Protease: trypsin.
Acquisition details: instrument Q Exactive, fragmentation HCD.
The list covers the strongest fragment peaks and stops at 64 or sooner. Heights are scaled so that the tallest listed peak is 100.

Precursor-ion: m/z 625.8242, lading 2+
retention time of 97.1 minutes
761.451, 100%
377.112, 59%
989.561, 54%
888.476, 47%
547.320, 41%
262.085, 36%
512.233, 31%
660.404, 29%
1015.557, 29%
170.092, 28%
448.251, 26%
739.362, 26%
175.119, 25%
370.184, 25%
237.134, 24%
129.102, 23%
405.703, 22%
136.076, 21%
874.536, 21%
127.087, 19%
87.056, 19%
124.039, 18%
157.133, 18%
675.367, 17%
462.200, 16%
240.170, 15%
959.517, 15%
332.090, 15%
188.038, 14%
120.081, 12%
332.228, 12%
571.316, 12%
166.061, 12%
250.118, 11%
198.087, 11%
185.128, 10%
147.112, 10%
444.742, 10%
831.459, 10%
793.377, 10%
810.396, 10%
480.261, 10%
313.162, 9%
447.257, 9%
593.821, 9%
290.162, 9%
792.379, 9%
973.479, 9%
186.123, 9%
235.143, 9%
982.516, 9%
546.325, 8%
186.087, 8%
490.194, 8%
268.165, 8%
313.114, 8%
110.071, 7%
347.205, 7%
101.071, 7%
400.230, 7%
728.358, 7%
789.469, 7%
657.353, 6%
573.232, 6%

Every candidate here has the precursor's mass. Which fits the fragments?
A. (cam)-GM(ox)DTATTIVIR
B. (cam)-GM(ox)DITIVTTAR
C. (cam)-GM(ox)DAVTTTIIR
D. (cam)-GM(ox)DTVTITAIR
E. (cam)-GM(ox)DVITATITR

B
The matched b and y ions number 5 for A, 11 for B, 5 for C, 5 for D and 5 for E.

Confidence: very likely
Assigned peaks:
| m/z | ion |
|---|---|
| 175.12 | y1 +R |
| 347.21 | y3 +TA |
| 448.25 | y4 +T |
| 547.32 | y5 +V |
| 660.40 | y6 +I |
| 761.45 | y7 +T |
| 874.54 | y8 +I |
| 989.56 | y9 +D |
| 262.09 | b2 +(cam)-GM(ox) |
| 377.11 | b3 +D |
| 490.19 | b4 +I |
| 198.09 | b2-CH4SO |
| 313.11 | b3-CH4SO |
| 573.23 | b5-H2O |
| 87.06 | a1 |
| 462.20 | a4 |
| 593.82 | precursor-CH4SO 2+ |